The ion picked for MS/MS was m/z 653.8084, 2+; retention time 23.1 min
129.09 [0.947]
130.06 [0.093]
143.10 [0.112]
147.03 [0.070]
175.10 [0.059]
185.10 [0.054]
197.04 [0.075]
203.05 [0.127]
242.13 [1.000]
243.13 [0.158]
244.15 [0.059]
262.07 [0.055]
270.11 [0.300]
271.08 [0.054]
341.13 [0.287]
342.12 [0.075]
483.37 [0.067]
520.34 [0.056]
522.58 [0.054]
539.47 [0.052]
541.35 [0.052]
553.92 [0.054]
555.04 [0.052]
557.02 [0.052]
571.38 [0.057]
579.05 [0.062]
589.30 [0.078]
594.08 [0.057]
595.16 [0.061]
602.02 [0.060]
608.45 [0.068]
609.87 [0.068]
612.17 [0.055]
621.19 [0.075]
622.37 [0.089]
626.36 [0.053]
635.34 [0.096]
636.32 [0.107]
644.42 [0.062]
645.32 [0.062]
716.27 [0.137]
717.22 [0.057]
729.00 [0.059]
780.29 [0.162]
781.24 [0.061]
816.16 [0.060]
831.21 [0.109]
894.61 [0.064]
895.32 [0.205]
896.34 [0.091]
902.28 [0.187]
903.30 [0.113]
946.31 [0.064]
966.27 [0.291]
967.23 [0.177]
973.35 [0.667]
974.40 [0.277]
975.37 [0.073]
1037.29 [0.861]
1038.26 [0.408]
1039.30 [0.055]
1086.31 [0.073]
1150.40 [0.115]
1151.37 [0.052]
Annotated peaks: 175.10: y1 | 262.07: y2 | 594.08: y5 | 780.29: y7 | 895.32: y8 | 966.27: y9 | 1037.29: y10 | 1150.40: y11 | 270.11: b2 | 341.13: b3 | 974.40: b9 | 129.09: a1 | 242.13: a2 | 946.31: a9 | 781.24: y7 M+1 | 896.34: y8 M+1 | 967.23: y9 M+1 | 975.37: b9 M+1 | 1038.26: y10 M+1 | 1151.37: y11 M+1
Suggested sequence: [+57.0215]-VIAADGEM[+15.9949]NASR
Conf.: leaning
Observed mass: 1305.602 Da

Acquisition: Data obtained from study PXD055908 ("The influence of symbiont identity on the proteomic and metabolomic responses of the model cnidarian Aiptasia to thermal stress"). Sample source (organism): Exaiptasia diaphana. Conditions of this sample: material: host tissue fraction (symbionts removed). Protease: trypsin. Spectra were recorded on Orbitrap Fusion Lumos using HCD fragmentation. Low-resolution MS/MS; allow 0.5 m/z on fragment masses.